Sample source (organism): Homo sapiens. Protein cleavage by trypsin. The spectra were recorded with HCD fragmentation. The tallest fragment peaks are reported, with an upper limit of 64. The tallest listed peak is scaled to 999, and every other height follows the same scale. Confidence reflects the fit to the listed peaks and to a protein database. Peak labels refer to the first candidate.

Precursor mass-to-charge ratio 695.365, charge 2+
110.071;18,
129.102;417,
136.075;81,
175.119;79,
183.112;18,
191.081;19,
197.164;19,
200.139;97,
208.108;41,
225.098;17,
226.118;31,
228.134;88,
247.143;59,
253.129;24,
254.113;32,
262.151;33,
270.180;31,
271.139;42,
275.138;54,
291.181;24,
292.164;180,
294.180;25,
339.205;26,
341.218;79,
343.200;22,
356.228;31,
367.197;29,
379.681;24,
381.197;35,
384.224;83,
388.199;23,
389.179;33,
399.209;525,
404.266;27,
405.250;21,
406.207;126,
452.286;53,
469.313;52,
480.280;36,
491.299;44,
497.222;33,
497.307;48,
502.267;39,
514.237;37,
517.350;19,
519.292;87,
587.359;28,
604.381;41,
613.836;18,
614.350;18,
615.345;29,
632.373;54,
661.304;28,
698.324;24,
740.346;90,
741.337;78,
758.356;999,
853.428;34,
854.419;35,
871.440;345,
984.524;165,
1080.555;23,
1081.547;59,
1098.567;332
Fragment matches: 175.119 (y1), 262.151 (y2), 399.209 (y3), 514.237 (y4), 661.304 (y5), 758.356 (y6), 379.681 (y6^2+), 871.440 (y7), 984.524 (y8), 1098.567 (y9), 613.836 (y10^2+), 292.164 (b2), 406.207 (b3), 519.292 (b4), 632.373 (b5), 381.197 (y3-18), 740.346 (y6-18), 741.337 (y6-17), 853.428 (y7-18), 854.419 (y7-17), 1080.555 (y9-18), 1081.547 (y9-17), 275.138 (b2-17), 388.199 (b3-18), 389.179 (b3-17), 502.267 (b4-17), 615.345 (b5-17), 491.299 (a4), 604.381 (a5), 200.139 (internal NI-28), 225.098 (internal HS), 228.134 (internal NI), 341.218 (internal NIL), 356.228 (internal KNI), 469.313 (internal KNIL), 110.071 (H immonium), 136.075 (Y immonium)
Best hit: YKNILPFDHSR
Reliability: 99%
Elemental formula: C64H96N18O17; Matched intensity: 77%; Backbone bonds with an ion: 10 of 10; From protein: Tyrosine-protein phosphatase non-receptor type 6 (PTPN6, P29350); Residues: 276-286; Organism: Homo sapiens; Neutral mass: 1388.715 Da